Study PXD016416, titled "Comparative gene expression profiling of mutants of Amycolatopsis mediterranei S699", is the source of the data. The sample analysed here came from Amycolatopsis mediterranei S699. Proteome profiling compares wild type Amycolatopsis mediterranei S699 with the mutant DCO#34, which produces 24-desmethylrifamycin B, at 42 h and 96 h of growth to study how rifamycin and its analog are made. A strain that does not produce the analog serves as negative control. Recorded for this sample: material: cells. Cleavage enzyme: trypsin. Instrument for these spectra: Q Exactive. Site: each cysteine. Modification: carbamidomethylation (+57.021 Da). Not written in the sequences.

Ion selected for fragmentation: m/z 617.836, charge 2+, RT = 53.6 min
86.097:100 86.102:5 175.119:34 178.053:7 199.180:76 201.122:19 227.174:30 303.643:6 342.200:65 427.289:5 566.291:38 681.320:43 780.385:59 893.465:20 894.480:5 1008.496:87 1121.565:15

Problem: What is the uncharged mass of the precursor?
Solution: 1233.657 Da, calculated as (m/z − 1.00728) × 2.

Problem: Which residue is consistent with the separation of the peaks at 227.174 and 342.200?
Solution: The peaks are 115.026 apart, matching aspartate (D) with residue mass 115.027.

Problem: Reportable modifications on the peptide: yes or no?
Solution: Negative.

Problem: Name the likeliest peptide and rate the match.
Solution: LLDIVDYLDR
ID confidence: almost certain, 99%

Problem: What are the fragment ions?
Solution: 86.10 (immonium L/I) | 175.12 (y1) | 199.18 (a2) | 227.17 (b2) | 342.20 (b3) | 566.29 (y4) | 681.32 (y5) | 780.39 (y6) | 893.47 (y7) | 1008.50 (y8) | 1121.57 (y9)